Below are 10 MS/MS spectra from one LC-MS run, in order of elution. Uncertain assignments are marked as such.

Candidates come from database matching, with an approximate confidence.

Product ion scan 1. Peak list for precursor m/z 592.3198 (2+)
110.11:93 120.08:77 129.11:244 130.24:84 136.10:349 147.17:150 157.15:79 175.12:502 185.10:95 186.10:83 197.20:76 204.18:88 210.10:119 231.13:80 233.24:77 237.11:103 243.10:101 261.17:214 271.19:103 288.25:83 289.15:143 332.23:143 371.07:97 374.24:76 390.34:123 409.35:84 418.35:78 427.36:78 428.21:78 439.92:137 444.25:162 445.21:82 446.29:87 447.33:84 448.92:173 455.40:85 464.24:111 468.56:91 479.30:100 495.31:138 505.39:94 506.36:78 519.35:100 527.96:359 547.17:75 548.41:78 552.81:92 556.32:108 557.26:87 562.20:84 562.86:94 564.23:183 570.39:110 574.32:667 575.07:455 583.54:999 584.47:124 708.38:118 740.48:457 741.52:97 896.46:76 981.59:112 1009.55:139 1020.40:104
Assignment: Q(deam)TGRPHAFLR (confidence 0.95)
Mods: deamidation on Q1
Mass error: -0.6 ppm
Observed mass: 1182.625 Da
Ions assigned: y1 = 175.12, y6 = 740.48, y9++ = 527.96, b2 = 231.13, b4 = 444.25, b9 = 1009.55, y1-H2O = 157.15, y3-NH3 = 418.35, b4-NH3 = 427.36, y2 or b3 = 288.25, y7++ or b8++ = 448.92, precursor-H2O++ = 583.54, H immonium = 110.11, F immonium = 120.08, y6 13C = 741.52

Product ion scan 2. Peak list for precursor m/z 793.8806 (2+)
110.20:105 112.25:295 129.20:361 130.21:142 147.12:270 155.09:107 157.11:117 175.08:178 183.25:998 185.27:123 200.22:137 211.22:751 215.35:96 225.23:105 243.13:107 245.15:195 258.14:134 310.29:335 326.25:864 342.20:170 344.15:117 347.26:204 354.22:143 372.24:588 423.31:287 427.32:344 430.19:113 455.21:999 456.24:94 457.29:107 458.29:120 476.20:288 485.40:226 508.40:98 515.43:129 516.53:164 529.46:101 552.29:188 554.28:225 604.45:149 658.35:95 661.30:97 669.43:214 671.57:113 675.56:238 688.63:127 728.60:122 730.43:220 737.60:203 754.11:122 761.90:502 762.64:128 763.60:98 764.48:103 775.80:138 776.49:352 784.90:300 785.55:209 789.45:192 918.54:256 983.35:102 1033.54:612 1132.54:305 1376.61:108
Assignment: (+26)-LADEVDENAKEAEK (confidence 0.85); alternatively other (confidence 0.15)
Mods: an acetaldehyde adduct on the N-terminus
Mass error: -0.3 ppm
Observed mass: 1585.747 Da
Ions assigned: y1 = 147.12, y3 = 347.26, y4 = 476.20, y5 = 604.45, y6 = 675.56, y7 = 789.45, y8 = 918.54, y9 = 1033.54, y10 = 1132.54, y12 = 1376.61, b2 = 211.22, b3 = 326.25, b4 = 455.21, b5 = 554.28, b6 = 669.43, b9 = 983.35, y1-H2O = 129.20, y2-H2O = 258.14, y4-H2O = 458.29, y6-NH3 = 658.35, a1 = 112.25, a2 = 183.25, a4 = 427.32, precursor-H2O++ = 784.90, b4 13C = 456.24

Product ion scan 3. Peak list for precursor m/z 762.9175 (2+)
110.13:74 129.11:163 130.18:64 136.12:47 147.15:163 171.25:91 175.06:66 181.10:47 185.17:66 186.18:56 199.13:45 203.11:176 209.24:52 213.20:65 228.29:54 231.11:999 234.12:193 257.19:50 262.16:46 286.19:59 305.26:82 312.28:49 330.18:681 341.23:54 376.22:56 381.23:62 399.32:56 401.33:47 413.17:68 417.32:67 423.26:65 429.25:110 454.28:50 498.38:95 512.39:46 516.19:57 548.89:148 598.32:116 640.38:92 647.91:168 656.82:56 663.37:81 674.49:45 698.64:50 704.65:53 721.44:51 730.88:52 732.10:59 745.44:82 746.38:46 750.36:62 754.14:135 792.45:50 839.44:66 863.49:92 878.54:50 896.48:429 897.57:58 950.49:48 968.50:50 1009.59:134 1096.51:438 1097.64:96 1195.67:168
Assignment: TEVVSIGGK(me)TYAASK (confidence 0.85); alternatively other (confidence 0.15)
Mods: methylation on K9
Mass error: +0.6 ppm
Observed mass: 1523.820 Da
Ions assigned: y1 = 147.15, y2 = 234.12, y3 = 305.26, y4 = 376.22, y6 = 640.38, y8 = 839.44, y9 = 896.48, y10 = 1009.59, y11 = 1096.51, y11++ = 548.89, y12 = 1195.67, y12++ = 598.32, y13++ = 647.91, b2 = 231.11, b3 = 330.18, b4 = 429.25, b5 = 516.19, y1-H2O = 129.11, y9-H2O = 878.54, b2-H2O = 213.20, b3-H2O = 312.28, b5-H2O = 498.38, b10-H2O = 968.50, a2 = 203.11, a4 = 401.33, precursor-H2O++ = 754.14, Y immonium = 136.12, y9 13C = 897.57, y11 13C = 1097.64

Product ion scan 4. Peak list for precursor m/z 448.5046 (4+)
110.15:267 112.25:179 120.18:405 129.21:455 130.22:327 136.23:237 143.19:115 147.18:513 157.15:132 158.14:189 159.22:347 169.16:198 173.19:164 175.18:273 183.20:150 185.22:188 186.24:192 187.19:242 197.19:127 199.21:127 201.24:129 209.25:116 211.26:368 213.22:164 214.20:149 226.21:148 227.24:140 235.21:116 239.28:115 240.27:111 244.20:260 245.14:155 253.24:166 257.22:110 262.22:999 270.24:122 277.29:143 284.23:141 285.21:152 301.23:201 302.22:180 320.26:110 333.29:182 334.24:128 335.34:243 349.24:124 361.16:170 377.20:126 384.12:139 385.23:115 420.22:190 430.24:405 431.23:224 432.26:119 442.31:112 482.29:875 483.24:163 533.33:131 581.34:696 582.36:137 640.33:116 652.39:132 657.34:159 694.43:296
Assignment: LRPDVIVNAAAHTAVDK picked at isotope +1 (confidence 0.99)
Mods: none
Observed mass: 1789.989 Da (M+1 peak)
Ions assigned: y1 = 147.18, y2 = 262.22, y3 = 361.16, y4 = 432.26, y5 = 533.33, y9++ = 442.31, b2 = 270.24, b4 = 482.29, b5 = 581.34, b6 = 694.43, y1-H2O = 129.21, y6-H2O = 652.39, b3-H2O = 349.24, H immonium = 110.15, b4 13C = 483.24, b5 13C = 582.36

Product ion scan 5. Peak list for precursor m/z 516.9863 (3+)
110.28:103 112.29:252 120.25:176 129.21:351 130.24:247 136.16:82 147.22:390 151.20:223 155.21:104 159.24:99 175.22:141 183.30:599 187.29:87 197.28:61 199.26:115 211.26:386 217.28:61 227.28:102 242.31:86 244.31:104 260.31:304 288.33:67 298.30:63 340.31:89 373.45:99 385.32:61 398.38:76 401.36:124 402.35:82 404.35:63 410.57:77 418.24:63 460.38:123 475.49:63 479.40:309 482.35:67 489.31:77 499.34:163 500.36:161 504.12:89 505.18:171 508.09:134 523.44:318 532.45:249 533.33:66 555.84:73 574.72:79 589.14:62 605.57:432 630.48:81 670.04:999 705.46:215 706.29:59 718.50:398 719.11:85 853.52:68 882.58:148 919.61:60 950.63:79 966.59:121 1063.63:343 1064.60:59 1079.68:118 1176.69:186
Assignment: (+26)-IAEVRPQVSGIILK (confidence 0.75); alternatively other (confidence 0.25)
Observed mass: 1547.937 Da
Ions assigned: y1 = 147.22, y2 = 260.31, y3 = 373.45, y3++ = 187.29, y6 = 630.48, y10++ = 555.84, y11++ = 605.57, y11+++ = 404.35, y12++ = 670.04, y13++ = 705.46, b2 = 211.26, b3 = 340.31, b5++ = 298.30, b8 = 919.61, b8++ = 460.38, b9++ = 504.12, b10 = 1063.63, b10++ = 532.45, b11 = 1176.69, b11++ = 589.14, y1-H2O = 129.21, y2-H2O = 242.31, b10-H2O++ = 523.44, a1 = 112.29, a2 = 183.30, b10 13C = 1064.60

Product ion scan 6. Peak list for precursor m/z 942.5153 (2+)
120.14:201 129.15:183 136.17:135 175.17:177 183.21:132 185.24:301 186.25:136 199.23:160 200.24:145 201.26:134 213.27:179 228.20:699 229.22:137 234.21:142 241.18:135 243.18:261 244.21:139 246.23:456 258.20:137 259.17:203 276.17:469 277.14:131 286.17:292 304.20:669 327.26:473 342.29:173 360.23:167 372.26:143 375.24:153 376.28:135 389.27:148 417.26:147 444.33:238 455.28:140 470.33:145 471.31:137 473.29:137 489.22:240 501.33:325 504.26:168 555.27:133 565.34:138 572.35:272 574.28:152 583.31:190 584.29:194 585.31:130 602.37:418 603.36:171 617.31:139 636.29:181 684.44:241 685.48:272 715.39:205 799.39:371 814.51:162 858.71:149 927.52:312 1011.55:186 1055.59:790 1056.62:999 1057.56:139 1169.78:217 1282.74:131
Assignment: (ac)-NFINAQQVIELAGPLSK (confidence 0.90)
Mods: acetylation on the N-terminus
Mass error: +0.4 ppm
Observed mass: 1883.016 Da
Ions assigned: y2 = 234.21, y4 = 444.33, y5 = 501.33, y6 = 572.35, y7 = 685.48, y8 = 814.51, y9 = 927.52, y12 = 1282.74, b2 = 304.20, b3 = 417.26, b5 = 602.37, b2-H2O = 286.17, b5-H2O = 584.29, a2 = 276.17, a3 = 389.27, a5 = 574.28, a1 or y1-H2O = 129.15, F immonium = 120.14, b5 13C = 603.36

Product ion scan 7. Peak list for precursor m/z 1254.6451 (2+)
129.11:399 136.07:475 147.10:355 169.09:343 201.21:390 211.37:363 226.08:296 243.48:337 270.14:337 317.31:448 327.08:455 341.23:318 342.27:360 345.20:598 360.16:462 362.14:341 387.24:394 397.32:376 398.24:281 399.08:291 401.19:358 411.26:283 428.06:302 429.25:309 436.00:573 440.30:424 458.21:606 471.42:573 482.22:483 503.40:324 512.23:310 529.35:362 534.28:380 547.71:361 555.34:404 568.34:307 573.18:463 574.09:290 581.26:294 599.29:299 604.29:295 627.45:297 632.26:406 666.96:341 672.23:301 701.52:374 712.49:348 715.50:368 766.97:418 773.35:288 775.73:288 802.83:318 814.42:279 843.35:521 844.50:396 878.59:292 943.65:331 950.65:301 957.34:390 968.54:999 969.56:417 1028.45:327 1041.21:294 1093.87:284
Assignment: DATGIDPVSLIAFDKVVM(diox)TADAVK (confidence 0.40); alternatively other (confidence 0.60)
Observed mass: 2507.276 Da
Ions assigned: y1 = 147.10, y3 = 317.31, y5 = 503.40, y6 = 604.29, y10 = 1093.87, y18++ = 968.54, b4 = 345.20, b5 = 458.21, b6 = 573.18, y1-H2O = 129.11, b2-H2O = 169.09, b3-H2O = 270.14, b4-H2O = 327.08, b5-H2O = 440.30, b6-H2O = 555.34

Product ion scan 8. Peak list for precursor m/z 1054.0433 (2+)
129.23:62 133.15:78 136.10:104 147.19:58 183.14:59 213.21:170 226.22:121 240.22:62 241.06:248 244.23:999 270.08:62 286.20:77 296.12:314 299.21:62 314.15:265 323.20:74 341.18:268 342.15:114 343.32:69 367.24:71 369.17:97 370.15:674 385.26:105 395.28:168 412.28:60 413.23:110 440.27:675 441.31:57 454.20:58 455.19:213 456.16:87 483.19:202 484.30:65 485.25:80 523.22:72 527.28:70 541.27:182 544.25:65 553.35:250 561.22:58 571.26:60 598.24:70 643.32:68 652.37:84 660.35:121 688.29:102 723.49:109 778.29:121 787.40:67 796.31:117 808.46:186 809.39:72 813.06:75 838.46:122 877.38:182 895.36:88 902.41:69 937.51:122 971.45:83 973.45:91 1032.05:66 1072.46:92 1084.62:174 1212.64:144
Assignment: C(pyrocam)PELPDTVQFVDAVIPVPK (confidence 0.75); alternatively other (confidence 0.25)
Observed mass: 2106.072 Da
Ions assigned: y1 = 147.19, y2 = 244.23, y4 = 440.27, y5 = 553.35, y6 = 652.37, y7 = 723.49, y8 = 838.46, y9 = 937.51, y10 = 1084.62, y11 = 1212.64, y15++ = 813.06, b2 = 241.06, b3 = 370.15, b4 = 483.19, b7 = 796.31, b8 = 895.36, y1-H2O = 129.23, y2-H2O = 226.22, b7-H2O = 778.29, b8-H2O = 877.38, a2 = 213.21, a4 = 455.19, y4 13C = 441.31, b4 13C = 484.30

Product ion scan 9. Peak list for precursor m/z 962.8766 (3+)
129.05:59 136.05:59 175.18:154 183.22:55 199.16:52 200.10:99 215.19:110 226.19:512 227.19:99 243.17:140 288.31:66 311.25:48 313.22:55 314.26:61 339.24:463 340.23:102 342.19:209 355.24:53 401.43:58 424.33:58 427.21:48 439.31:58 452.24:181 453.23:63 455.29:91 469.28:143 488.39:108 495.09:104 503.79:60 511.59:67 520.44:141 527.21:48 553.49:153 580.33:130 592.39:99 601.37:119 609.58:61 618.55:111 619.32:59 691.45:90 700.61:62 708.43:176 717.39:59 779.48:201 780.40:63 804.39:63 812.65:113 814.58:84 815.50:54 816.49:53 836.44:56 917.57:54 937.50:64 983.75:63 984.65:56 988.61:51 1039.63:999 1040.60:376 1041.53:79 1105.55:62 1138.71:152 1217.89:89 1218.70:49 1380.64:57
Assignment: (+26)-AQILQQAGTSVLAQANQVPQNVLSLLR (confidence 0.90)
Mods: an acetaldehyde adduct on the N-terminus
Mass error: -0.2 ppm
Observed mass: 2885.608 Da
Ions assigned: y1 = 175.18, y2 = 288.31, y3 = 401.43, y4 = 488.39, y5 = 601.37, y6 = 700.61, y7 = 814.58, y9 = 1039.63, y9++ = 520.44, y10 = 1138.71, b2 = 226.19, b3 = 339.24, b4 = 452.24, b5 = 580.33, b6 = 708.43, b7 = 779.48, b8 = 836.44, b9 = 937.50, b9++ = 469.28, y13-H2O++ = 717.39, b11-H2O = 1105.55, a3 = 311.25, a4 = 424.33, b4 13C = 453.23, b7 13C = 780.40, y7 13C = 815.50, y9 13C = 1040.60

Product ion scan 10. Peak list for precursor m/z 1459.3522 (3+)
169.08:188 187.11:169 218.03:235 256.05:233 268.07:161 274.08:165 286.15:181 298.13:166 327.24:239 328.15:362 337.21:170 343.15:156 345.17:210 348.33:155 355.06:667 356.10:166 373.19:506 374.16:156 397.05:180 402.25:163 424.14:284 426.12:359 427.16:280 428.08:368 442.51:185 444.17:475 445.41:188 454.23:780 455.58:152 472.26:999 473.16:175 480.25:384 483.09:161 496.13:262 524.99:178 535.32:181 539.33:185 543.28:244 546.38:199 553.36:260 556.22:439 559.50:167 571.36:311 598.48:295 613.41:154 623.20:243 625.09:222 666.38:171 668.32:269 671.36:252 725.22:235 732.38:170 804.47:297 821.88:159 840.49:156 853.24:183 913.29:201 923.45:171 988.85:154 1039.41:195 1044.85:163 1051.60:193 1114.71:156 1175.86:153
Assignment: EGSVVVPVC(cam)AAVEADIAELDDDERDEFM(ox)AELGLEEPGLNR picked at isotope +1 (confidence 0.90)
Mods: carbamidomethylation on C9 and oxidation on M28
Observed mass: 4375.035 Da (M+1 peak)
Ions assigned: y3 = 402.25, y5 = 556.22, b2 = 187.11, b3 = 274.08, b4 = 373.19, b5 = 472.26, b6 = 571.36, y5-NH3 = 539.33, b2-H2O = 169.08, b5-H2O = 454.23, b6-H2O = 553.36, a4 = 345.17, a6 = 543.28, b7 or y6-NH3 = 668.32, b4 13C = 374.16, b5 13C = 473.16

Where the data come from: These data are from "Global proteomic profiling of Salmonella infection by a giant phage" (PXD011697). Taxonomy: Salmonella phage SPN3US. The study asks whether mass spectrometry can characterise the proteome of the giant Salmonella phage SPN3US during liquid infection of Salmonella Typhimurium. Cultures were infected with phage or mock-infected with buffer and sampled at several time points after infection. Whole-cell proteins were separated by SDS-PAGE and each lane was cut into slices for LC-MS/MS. Experimental condition: material: cells; medium: M9CA medium with glucose. Protease used: trypsin. The peptides were measured on Orbitrap Fusion Lumos. Fragment masses are of low resolution, good to about 0.5 m/z.